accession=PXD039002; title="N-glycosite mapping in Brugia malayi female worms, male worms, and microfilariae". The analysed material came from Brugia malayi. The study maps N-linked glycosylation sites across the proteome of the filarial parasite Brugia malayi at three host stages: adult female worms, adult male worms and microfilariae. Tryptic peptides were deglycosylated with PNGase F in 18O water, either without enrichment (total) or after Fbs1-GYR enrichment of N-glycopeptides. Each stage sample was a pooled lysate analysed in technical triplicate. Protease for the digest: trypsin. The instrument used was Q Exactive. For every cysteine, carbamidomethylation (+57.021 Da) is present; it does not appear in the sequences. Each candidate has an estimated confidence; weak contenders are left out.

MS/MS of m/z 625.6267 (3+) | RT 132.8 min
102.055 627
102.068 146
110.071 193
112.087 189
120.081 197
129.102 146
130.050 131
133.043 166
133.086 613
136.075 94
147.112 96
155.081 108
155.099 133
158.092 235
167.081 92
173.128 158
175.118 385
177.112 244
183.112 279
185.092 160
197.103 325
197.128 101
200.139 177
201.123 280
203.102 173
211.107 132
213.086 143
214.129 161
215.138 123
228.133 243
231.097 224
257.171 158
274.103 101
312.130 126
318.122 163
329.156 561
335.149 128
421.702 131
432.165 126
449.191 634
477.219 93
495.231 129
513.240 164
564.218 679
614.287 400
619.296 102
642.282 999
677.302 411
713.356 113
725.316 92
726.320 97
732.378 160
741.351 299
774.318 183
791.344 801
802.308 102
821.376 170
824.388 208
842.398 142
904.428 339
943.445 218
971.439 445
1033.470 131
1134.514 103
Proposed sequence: GRDPSEVTELNLDNCR
Estimated probability: 99%
Competing matches: none close
Modified residues: only the fixed ones; Formula: C74H123N25O30S; Calculated monoisotopic mass: 1873.8588 Da; Cleavages seen: 13 of 15; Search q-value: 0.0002; Species: Brugia malayi; Neutral mass: 1873.858 Da; Order not fixed by the main ion series: G1-R2, P4-S5
Ions assigned: y1 (175.118); y2 (335.149); y3 (449.191); y4 (564.218); y5 (677.302); y6 (791.344); y7 (904.428); y8 (1033.470); y9 (1134.514); b2 (214.129); b3 (329.156); b5 (513.240); b6 (642.282); b7 (741.351); b8 (842.398); b8++ (421.702); b9 (971.439); y1-NH3 (158.092); y2-NH3 (318.122); y3-NH3 (432.165); y4-NH3++ (274.103); y6-NH3 (774.318); b2-NH3 (197.103); b3-NH3 (312.130); b5-H2O (495.231); b8-H2O (824.388); b9-H2O++ (477.219); a6 (614.287); a7 (713.356); a9 (943.445); int(PS-H2O) (167.081); int(VT-CO) (173.128); int(VT-H2O) (183.112); int(PS) (185.092); int(LN-CO) (200.139); int(VT) (201.123); int(TE-CO) (203.102); int(DP) (213.086); int(LN) (228.133); int(TE) (231.097); immonium E (102.055); immonium R-NH3 (112.087); immonium C(cam) (133.043)